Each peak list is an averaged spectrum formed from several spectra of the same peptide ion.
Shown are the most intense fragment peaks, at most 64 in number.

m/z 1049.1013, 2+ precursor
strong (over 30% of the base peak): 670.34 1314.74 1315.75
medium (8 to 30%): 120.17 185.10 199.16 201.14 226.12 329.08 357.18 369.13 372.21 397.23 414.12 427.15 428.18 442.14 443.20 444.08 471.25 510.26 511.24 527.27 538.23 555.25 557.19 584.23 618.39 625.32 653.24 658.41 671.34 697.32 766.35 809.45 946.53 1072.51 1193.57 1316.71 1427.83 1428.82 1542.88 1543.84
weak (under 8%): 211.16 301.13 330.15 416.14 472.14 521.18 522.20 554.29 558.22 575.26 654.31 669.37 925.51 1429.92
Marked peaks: y(3) 372.21 | y(4) 471.25 | y(5) 618.39 | y(8) 946.53 | y(12) 1314.74 | y(13) 1427.83 | y(14) 1542.88 | b(5) 555.25 | b(6) 670.34 | y(2)-H2O 226.12 | y(9)-H2O²⁺ 521.18 | b(5)-NH3 538.23 | b(6)-NH3 653.24 | b(7)-NH3 766.35 | a(2) 199.16 | a(5) 527.27 | imm. F 120.17 | b(6)-NH3 13C 654.31 | b(6) 13C 671.34 | y(12) 13C 1315.75 | y(13) 13C 1428.82 | y(14) 13C 1543.84
Candidate: ILDNVDLPASISQLFVKPK
Match confidence: probable
Modifications: none
Molecular formula: C97H161N23O28
Matched intensity: 55%
Order taken from the database: I1-V5, P8-I11, S12-L14, K17-K19

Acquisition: Source species: Zea mays. The method of fragmentation was HCD. Fragment masses are of low resolution, good to about 0.5 m/z.